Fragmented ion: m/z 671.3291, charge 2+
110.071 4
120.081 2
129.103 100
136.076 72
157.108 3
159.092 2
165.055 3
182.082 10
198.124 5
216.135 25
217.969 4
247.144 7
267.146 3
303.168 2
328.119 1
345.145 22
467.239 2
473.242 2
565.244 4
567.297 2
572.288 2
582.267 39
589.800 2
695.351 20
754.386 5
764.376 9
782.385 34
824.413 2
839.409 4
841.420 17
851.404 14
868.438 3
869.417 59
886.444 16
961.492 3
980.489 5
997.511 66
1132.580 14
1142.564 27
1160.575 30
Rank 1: RFYDLSSKYY
Estimated probability: 99%
Molecular formula: C64H88N14O18; Calculated monoisotopic mass: 1340.6401 Da; Error: +2.6 ppm; Share of listed intensity explained: 75%; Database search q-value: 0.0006; From protein: 26S proteasome non-ATPase regulatory subunit 13 (PSMD13, Q9UNM6); Position in protein: 154-163; Organism: Homo sapiens; Observed mass: 1340.644 Da
Peak identities:
110.071 4 ?
120.081 2 F immonium
129.103 100 ?
136.076 72 Y immonium
157.108 3 ?
159.092 2 ?
165.055 3 ?
182.082 10 y1
198.124 5 int(SK-H2O)
216.135 25 int(SK)
217.969 4 ?
247.144 7 ?
267.146 3 ?
303.168 2 int(SSK)
328.119 1 ?
345.145 22 y2
467.239 2 b3
473.242 2 y3
565.244 4 b4-NH3
567.297 2 ?
572.288 2 ?
582.267 39 b4
589.800 2 ?
695.351 20 b5
754.386 5 a6
764.376 9 b6-H2O
782.385 34 b6
824.413 2 ?
839.409 4 ?
841.420 17 a7
851.404 14 b7-H2O
868.438 3 ?
869.417 59 b7
886.444 16 ?
961.492 3 ?
980.489 5 b8-NH3
997.511 66 b8
1132.580 14 a9
1142.564 27 b9-H2O
1160.575 30 b9

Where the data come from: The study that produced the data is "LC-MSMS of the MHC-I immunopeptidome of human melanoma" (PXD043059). Organism of origin: Homo sapiens. Sample details: extract: MHC class I immunoprecipitated peptides. Prep note: protease digestion skipped. Acquired on orbitrap.